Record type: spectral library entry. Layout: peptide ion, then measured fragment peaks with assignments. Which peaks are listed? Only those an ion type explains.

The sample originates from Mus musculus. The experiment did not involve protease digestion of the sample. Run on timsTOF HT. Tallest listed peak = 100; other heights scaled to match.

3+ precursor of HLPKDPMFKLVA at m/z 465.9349
251.152 Th, 29 <b2>
287.158 Th, 37 <b5-H2O^2>
296.163 Th, 22 <b5^2>
344.694 Th, 41 <b6^2>
354.704 Th, 22 <y6^2>
403.235 Th, 100 <y7^2>
483.747 Th, 27 <b8^2>
539.280 Th, 23 <b9-NH3^2>
547.799 Th, 31 <b9^2>
577.367 Th, 51 <y5>
716.413 Th, 45 <PMFKLV internal>
Match probability: 0.99

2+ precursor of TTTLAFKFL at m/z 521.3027
286.139 Th, 46 <b3-H2O>
304.149 Th, 51 <b3>
407.267 Th, 100 <y3>
554.339 Th, 39 <y4>
617.332 Th, 55 <b6-H2O>
625.368 Th, 65 <y5>
738.459 Th, 84 <y6>
839.503 Th, 100 <y7>
940.555 Th, 50 <y8>
Match probability: 0.99

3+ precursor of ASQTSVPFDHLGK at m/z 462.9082
251.150 Th, 4 <HL internal>
269.126 Th, 2 <b3-H2O>
317.218 Th, 2 <y3>
398.206 Th, 4 <y7-H2O^2>
400.165 Th, 4 <FDH internal>
407.217 Th, 55 <y7^2>
436.265 Th, 3 <y4-H2O>
454.280 Th, 10 <y4>
457.206 Th, 2 <b5-H2O>
497.214 Th, 13 <PFDH internal>
500.270 Th, 2 <y9^2>
513.245 Th, 3 <FDHL internal>
551.291 Th, 3 <y5-H2O>
569.308 Th, 25 <y5>
574.281 Th, 3 <b6>
605.815 Th, 7 <y11-H2O^2>
606.310 Th, 9 <y11-NH3^2>
610.300 Th, 11 <PFDHL internal>
667.321 Th, 4 <PFDHLG internal>
716.374 Th, 23 <y6>
795.407 Th, 3 <y7-H2O>
813.429 Th, 100 <y7>
Match probability: 0.99

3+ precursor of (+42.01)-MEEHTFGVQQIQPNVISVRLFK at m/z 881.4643
453.245 Th, 20 <IQPN internal>
551.234 Th, 27 <b9^2>
569.197 Th, 17 <b4>
586.861 Th, 100 <y10^2>
615.272 Th, 60 <b10^2>
642.374 Th, 11 <y11-NH3^2>
650.893 Th, 21 <y11^2>
670.250 Th, 27 <b5>
671.807 Th, 50 <b11^2>
707.436 Th, 16 <y12^2>
737.750 Th, 17 <y19^3>
738.083 Th, 28 <y19^3 isotope>
749.467 Th, 31 <y6>
780.769 Th, 12 <y20^3>
799.312 Th, 17 <b6-H2O>
817.316 Th, 49 <b6>
823.780 Th, 35 <y21^3>
862.552 Th, 72 <y7>
874.340 Th, 34 <b7>
875.464 Th, 51 <precursor-H2O^3>
913.531 Th, 16 <y16^2>
973.410 Th, 52 <b8>
974.413 Th, 55 <b8 isotope>
1101.471 Th, 29 <b9>
1106.116 Th, 14 <y19^2>
1172.714 Th, 78 <y10>
1229.526 Th, 22 <b10>
1300.773 Th, 17 <y11>
Match probability: 0.99